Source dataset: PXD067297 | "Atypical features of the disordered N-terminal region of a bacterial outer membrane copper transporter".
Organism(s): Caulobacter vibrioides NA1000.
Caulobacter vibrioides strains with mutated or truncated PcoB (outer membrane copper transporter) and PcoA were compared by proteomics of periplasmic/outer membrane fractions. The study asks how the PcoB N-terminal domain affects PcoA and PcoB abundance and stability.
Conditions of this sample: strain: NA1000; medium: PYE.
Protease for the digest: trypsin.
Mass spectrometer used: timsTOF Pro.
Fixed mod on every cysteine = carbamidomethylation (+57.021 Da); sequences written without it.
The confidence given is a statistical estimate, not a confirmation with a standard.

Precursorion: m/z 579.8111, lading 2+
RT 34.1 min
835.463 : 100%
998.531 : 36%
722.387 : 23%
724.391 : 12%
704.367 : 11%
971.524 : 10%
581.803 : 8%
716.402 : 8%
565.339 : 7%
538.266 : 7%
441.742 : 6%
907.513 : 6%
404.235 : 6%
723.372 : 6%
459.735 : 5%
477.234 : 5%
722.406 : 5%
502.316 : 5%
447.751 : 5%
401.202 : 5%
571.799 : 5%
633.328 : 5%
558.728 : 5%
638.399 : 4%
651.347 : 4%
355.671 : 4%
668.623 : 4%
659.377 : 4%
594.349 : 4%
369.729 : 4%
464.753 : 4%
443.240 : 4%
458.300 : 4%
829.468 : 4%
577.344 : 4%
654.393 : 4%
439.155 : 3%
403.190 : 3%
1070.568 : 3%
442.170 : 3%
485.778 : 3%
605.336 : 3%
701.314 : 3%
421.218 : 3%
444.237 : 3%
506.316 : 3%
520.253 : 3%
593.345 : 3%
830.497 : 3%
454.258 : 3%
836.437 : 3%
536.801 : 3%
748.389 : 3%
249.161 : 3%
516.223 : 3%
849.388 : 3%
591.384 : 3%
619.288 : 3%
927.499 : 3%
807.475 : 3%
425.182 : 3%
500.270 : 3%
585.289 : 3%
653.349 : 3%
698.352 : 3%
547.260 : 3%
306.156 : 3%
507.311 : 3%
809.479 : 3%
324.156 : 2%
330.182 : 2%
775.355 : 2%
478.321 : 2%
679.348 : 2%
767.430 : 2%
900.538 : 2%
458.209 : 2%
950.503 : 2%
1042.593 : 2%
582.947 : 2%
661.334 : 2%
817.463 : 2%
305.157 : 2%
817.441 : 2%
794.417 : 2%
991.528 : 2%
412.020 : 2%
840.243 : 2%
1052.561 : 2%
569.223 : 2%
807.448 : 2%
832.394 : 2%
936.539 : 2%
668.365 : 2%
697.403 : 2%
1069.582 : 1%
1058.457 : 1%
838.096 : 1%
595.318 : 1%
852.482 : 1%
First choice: ALLHASELYAA
Match probability: 98%
PTMs: none
Formula: C53H83N13O16
Intensity explained: 40%
Observed mass: 1157.608 Da
Cleavage: one end was not made by the enzyme
Fragment ions:
mz,ion
324.16,y3
401.20,internal ASEL
425.18,internal HASE
477.23,internal ELYA
506.32,b5
593.35,b6
704.37,b7-H2O
722.39,b7
807.48,a8
817.46,b8-H2O
835.46,b8
998.53,b9
1069.58,b10